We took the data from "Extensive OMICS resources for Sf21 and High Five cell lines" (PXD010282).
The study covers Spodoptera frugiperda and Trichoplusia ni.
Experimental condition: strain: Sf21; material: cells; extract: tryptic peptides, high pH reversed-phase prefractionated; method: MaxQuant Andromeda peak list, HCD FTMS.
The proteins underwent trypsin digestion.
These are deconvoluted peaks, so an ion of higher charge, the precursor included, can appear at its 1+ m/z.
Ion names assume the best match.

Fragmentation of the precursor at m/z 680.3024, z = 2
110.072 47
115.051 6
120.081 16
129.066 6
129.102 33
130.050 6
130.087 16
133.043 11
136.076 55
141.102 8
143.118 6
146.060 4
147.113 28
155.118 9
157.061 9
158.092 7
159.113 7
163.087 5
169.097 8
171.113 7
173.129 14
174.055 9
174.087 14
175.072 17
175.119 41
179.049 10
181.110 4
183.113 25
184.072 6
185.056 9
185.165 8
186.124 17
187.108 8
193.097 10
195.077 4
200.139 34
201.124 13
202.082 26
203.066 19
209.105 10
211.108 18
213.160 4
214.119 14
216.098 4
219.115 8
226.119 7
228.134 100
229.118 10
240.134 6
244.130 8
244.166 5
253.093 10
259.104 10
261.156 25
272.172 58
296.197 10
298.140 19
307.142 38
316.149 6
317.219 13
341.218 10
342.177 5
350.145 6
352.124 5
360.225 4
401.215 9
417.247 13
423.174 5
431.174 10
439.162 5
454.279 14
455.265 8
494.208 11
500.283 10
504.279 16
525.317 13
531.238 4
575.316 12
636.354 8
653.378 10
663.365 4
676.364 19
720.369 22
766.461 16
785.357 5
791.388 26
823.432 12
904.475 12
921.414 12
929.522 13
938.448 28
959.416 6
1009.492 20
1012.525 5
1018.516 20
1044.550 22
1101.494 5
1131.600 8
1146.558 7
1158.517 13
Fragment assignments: 175.119 y(1)+ +R | 272.172 y(2)+ +P | 401.215 y(3)+ +E | 500.283 y(4)+ +V | 720.369 y(6)+ +GY | 1101.494 y(8)+ +YW[Dioxidation] | 1158.517 y(9)+ +G | 202.082 b(2)+ +NS | 259.104 b(3)+ +G | 158.092 y(1)-NH3+ | 921.414 y(7)-NH3+ | 184.072 b(2)-H2O+ | 185.056 b(2)-NH3+ | 174.087 a(2)+ | 439.162 int GYW[Dioxidation] | 136.076 Imm-Y
Best candidate: NSGYW[Dioxidation]GYVEPR
Est. probability: 90%
Runners-up: none in contention
Modifications: dioxidation on W5; Calculated mass: 1358.5891 Da; Mass error: +0.8 ppm; Explained intensity: 21%; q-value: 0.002; Residues whose order the peaks leave open: N1-S2, Y4-W5, G6-Y7